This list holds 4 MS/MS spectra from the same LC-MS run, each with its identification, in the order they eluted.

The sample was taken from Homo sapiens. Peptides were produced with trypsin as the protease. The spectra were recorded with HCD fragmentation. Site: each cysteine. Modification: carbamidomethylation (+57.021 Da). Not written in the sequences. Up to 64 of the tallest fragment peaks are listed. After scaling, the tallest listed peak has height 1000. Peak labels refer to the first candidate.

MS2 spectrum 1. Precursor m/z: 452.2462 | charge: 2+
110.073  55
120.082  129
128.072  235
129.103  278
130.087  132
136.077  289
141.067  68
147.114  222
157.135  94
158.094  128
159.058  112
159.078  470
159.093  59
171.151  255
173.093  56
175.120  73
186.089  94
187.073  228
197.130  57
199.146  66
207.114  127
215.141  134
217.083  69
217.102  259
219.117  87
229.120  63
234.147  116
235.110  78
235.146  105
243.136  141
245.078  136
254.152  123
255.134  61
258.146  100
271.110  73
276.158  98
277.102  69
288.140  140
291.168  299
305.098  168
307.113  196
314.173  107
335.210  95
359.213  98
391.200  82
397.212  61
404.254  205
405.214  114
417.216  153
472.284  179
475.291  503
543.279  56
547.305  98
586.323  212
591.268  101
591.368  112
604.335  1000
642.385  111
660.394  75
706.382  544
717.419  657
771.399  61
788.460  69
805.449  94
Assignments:
* 147.114 = y1 +K
* 234.147 = y2 +S
* 291.168 = y3 +G
* 404.254 = y4 +L
* 475.291 = y5 +A
* 604.335 = y6 +E
* 717.419 = y7 +I
* 359.213 = y7++
* 788.460 = y8 +A
* 187.073 = b2 +N[Deamidated]A
* 129.103 = y1-H2O
* 130.087 = y1-NH3
* 586.323 = y6-H2O
* 159.078 = a2
* 215.141 = internal-IE-CO
* 243.136 = internal-IE
* 258.146 = internal-LGS
* 314.173 = internal-AIE
Peptide matches:
* N[Deamidated]AIEALGSK, very high
Matched intensity: 47%

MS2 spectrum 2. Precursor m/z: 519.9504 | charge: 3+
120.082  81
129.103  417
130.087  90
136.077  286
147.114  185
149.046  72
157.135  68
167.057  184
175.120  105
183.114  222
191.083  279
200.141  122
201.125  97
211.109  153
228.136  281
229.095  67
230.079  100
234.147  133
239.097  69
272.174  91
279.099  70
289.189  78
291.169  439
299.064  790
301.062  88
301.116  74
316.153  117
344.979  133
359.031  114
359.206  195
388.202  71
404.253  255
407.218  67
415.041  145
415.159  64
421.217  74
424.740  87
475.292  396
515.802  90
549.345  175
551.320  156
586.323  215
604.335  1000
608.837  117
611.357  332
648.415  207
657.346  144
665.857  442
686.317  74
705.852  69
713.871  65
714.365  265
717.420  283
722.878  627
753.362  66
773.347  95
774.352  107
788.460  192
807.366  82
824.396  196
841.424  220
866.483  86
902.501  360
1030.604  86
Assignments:
* 147.114 = y1 +K
* 234.147 = y2 +S
* 291.169 = y3 +G
* 404.253 = y4 +L
* 475.292 = y5 +A
* 604.335 = y6 +E
* 717.420 = y7 +I
* 788.460 = y8 +A
* 902.501 = y9 +N
* 1030.604 = y10 +K
* 515.802 = y10++
* 551.320 = y11++ +A
* 608.837 = y12++ +D
* 665.857 = y13++ +N
* 722.878 = y14++ +N
* 228.136 = b2 +LN
* 841.424 = b8
* 421.217 = b8++
* 129.103 = y1-H2O
* 130.087 = y1-NH3
* 586.323 = y6-H2O
* 657.346 = y13-NH3++
* 713.871 = y14-H2O++
* 714.365 = y14-NH3++
* 211.109 = b2-NH3
* 753.362 = b7-NH3
* 824.396 = b8-NH3
* 200.141 = a2
* 229.095 = internal-NN
* 230.079 = internal-ND
* 301.116 = internal-NDA
* 415.159 = internal-NNDA
Peptide matches:
* LNNDAKNAIEALGSK, very high
Matched intensity: 61%

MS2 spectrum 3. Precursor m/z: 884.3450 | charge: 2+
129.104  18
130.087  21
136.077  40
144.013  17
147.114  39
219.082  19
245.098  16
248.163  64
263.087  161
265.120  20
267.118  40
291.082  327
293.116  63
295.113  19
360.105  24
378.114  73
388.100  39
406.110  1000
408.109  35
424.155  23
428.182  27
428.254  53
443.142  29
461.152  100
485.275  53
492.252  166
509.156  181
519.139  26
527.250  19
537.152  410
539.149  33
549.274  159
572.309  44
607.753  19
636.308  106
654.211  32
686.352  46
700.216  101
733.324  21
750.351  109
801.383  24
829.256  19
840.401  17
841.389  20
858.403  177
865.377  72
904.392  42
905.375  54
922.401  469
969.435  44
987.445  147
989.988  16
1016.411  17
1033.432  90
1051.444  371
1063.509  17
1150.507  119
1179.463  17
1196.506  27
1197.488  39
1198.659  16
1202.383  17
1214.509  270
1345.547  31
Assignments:
* 147.114 = y1 +K
* 248.163 = y2 +T
* 492.252 = y4 +PM[Oxidation]
* 549.274 = y5 +G
* 636.308 = y6 +S
* 750.351 = y7 +N
* 865.377 = y8 +D
* 922.401 = y9 +G
* 1051.444 = y10 +E
* 1214.509 = y11 +Y
* 607.753 = y11++
* 1345.547 = y12 +M
* 129.104 = y1-H2O
* 130.087 = y1-NH3
* 428.254 = y4-CH4SO
* 485.275 = y5-CH4SO
* 572.309 = y6-CH4SO
* 686.352 = y7-CH4SO
* 733.324 = y7-NH3
* 801.383 = y8-CH4SO
* 858.403 = y9-CH4SO
* 904.392 = y9-H2O
* 905.375 = y9-NH3
* 987.445 = y10-CH4SO
* 1033.432 = y10-H2O
* 1150.507 = y11-CH4SO
* 1196.506 = y11-H2O
* 1197.488 = y11-NH3
* 1202.383 = b10-NH3
* 424.155 = internal-MYE
* 136.077 = Y immonium
Peptide matches:
* CFDMYEGDNSGPM[Oxidation]TK, very high
Matched intensity: 49%

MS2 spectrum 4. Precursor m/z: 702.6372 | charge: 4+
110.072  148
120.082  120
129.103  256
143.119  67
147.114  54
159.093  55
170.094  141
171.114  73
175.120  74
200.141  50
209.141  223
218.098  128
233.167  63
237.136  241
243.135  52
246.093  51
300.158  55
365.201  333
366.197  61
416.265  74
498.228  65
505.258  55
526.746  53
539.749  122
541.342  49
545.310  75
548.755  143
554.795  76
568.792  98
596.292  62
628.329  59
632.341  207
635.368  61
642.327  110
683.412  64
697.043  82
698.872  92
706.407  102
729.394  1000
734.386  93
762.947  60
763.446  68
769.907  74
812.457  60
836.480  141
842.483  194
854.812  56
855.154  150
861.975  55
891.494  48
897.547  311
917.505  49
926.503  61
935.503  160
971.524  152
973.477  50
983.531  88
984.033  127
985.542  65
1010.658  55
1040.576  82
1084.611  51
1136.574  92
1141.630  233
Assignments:
* 175.120 = y1 +R
* 416.265 = y3 +IQ
* 545.310 = y4 +E
* 632.341 = y5 +S
* 729.394 = y6 +P
* 365.201 = y6++
* 842.483 = y7 +L
* 971.524 = y8 +E
* 1084.611 = y9 +L
* 1141.630 = y10 +G
* 635.368 = y11++ +K
* 706.407 = y13++ +AA
* 762.947 = y14++ +I
* 836.480 = y15++ +F
* 854.812 = y22+++
* 246.093 = b2 +NM
* 1136.574 = b9
* 568.792 = b9++
* 642.327 = b10++ +F
* 698.872 = b11++ +I
* 734.386 = b12++ +A
* 769.907 = b13++ +A
* 983.531 = b17++
* 218.098 = a2
* 143.119 = internal-GL-CO
* 171.114 = internal-GL
* 200.141 = internal-AK
* 243.135 = internal-LE
* 300.158 = internal-GLE
* 120.082 = F immonium
* 159.093 = W immonium
* 763.446 = y14++ 13C
* 984.033 = b17++ 13C
Peptide matches:
* NMKFRSSWVFIAAKGLELPSEIQR, very high
Matched intensity: 58%